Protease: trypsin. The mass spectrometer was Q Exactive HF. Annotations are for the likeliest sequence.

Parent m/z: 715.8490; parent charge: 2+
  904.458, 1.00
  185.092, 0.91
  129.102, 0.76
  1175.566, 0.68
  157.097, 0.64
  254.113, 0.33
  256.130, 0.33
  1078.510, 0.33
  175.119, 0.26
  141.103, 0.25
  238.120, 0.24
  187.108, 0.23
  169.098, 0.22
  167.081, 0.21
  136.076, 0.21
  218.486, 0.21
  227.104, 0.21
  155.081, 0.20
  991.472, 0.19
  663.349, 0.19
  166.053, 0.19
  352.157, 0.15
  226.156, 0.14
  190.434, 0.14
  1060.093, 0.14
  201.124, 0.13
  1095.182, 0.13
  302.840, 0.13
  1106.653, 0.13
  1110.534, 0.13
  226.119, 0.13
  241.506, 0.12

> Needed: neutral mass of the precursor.
1429.683 Da = 2 × (m/z − 1.00728).

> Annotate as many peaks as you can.
175.119 y(1), 663.349 y(5), 904.458 y(8), 991.472 y(9), 1078.510 y(10), 1175.566 y(11), 185.092 b(2), 256.130 b(3), 167.081 b(2)-H2O, 238.120 b(3)-H2O, 157.097 a(2), 141.103 internal PA-CO, 155.081 internal PG, 169.098 internal PA, 136.076 imm Y

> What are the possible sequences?
SPAPSSPGSPYVER
Confidence in the match: very strong, 99%

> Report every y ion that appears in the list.
y1, y5, y8, y9, y10 and y11.

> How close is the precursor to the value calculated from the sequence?
Taking 715.8492 as the calculated m/z, the error equals -0.2 ppm.